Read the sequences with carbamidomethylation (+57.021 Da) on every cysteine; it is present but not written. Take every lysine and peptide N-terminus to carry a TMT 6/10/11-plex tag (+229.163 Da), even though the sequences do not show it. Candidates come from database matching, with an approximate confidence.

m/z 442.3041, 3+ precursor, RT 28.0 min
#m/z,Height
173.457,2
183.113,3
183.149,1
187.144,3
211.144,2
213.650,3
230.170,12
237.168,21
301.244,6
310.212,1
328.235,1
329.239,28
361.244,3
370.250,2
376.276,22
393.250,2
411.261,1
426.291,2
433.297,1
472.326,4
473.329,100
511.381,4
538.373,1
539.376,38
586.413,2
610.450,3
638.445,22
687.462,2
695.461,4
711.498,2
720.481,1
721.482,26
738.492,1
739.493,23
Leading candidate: VPLVTIPK, probability 99%
Chemical formula: C58[13C]8H115N11[15N]2O14; Calculated monoisotopic mass: 1323.8896 Da; Error: +0.7 ppm
Assigned peaks:
- 473.329: y2
- 539.376: b3
- 329.239: b1
- 721.482: b5-H2O
- 739.493: b5
- 638.445: b4
- 376.276: y1
- 237.168: y2 2+
- 230.170: whole tag
- 301.244: a1
- 511.381: a3
- 610.450: a4
- 426.291: b2
- 687.462: y4
- 586.413: y3
- 211.144: PL internal
- 711.498: a5
- 183.149: PL-CO internal
- 310.212: PLV internal
- 411.261: PLVT internal

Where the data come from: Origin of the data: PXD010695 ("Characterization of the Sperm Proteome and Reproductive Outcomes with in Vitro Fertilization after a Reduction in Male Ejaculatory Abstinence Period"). The analysed material came from Homo sapiens. Sperm proteins digested with trypsin; label-free LC-MS/MS proteomics and analysis of lysine modifications (trimethyl, butyryl, propionyl, malonyl). The protease used was trypsin. Tandem mass spectra were obtained on Orbitrap Fusion by means of HCD fragmentation.